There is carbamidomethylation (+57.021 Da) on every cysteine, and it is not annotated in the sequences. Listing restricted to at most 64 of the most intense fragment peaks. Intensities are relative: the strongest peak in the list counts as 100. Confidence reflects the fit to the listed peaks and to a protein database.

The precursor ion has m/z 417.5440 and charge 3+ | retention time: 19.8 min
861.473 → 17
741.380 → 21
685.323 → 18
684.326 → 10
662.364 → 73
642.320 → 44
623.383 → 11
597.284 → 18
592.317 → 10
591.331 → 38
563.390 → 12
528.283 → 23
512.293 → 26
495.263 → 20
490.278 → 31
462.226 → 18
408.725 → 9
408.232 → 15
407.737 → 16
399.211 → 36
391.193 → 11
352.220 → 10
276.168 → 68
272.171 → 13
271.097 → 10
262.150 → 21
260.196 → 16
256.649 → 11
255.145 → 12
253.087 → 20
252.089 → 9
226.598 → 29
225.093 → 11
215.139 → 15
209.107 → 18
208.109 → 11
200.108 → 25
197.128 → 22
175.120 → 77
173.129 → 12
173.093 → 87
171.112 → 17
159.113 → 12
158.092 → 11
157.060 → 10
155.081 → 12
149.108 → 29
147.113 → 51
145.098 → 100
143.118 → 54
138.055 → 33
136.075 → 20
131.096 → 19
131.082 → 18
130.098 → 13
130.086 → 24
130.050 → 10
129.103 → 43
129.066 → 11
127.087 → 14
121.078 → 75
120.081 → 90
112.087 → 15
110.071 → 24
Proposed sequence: ELNRFEADTR (prob. 70%); else anything else (prob. 30%)
Annotation: 120.081 is immonium F | 175.120 is y1 | 276.168 is y2 | 495.263 is b4-H2O | 462.226 is y4 | 112.087 is immonium R-NH3 | 215.139 is a2 | 391.193 is y3 | 158.092 is y1-NH3

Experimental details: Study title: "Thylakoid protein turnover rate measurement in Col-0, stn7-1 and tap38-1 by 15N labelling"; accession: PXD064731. Origin (species): Arabidopsis thaliana. Thylakoid proteins reduced (TCEP), alkylated (iodoacetamide), trypsin in-solution digest, C18 desalting; nano-LC (Ultimate 3000, PepMap C18) on Orbitrap Exploris 240 with a long acetonitrile gradient; 15N metabolic labelling for turnover. Enzymatic digestion was performed using trypsin. Recorded with HCD fragmentation (instrument: Orbitrap Exploris 240).